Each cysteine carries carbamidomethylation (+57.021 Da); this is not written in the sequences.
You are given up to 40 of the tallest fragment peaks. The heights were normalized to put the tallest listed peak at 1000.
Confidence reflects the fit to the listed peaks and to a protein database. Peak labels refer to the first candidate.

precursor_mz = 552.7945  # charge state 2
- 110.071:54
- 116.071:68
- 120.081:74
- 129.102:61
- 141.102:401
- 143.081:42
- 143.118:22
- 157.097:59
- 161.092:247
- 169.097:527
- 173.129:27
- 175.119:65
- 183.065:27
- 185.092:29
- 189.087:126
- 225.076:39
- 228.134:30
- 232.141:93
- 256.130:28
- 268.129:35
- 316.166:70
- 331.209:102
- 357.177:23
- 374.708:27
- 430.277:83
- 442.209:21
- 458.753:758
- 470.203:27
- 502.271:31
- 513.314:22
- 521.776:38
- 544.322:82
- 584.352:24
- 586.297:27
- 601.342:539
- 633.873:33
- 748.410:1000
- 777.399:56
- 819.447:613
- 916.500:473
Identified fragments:
- 175.119: y1 +R
- 232.141: y2 +G
- 331.209: y3 +V
- 430.277: y4 +V
- 544.322: y5 +N
- 601.342: y6 +G
- 748.410: y7 +F
- 374.708: y7^2+
- 819.447: y8 +A
- 916.500: y9 +P
- 458.753: y9^2+
- 502.271: y10^2+ +S
- 189.087: b2 +TS
- 357.177: b4 +PA
- 268.129: b3-H2O
- 161.092: a2
- 129.102: int(VG-CO)
- 141.102: int(PA-CO)
- 157.097: int(VG)
- 169.097: int(PA)
- 185.092: int(SP)
- 256.130: int(SPA)
- 316.166: int(PAF)
- 586.297: int(PAFGNV)
- 120.081: imm(F)
Peptide call: TSPAFGNVVGR
ID confidence: 0.99
Modifications: none | Theoretical neutral mass: 1103.5724 Da | Precursor mass error: +1.9 ppm | Bonds covered: 10 of 10 | Residues the ladder does not order: none

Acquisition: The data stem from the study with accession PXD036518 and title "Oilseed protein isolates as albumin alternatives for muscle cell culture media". Sample details: organism: Brassica napus; material: rapeseed protein isolate; extract: alkaline extraction, acid precipitation, soluble at pH 7.2, ultrafiltration 3 kDa. Enzymatic digestion was performed using trypsin. Instrument: Orbitrap Exploris 480, HCD.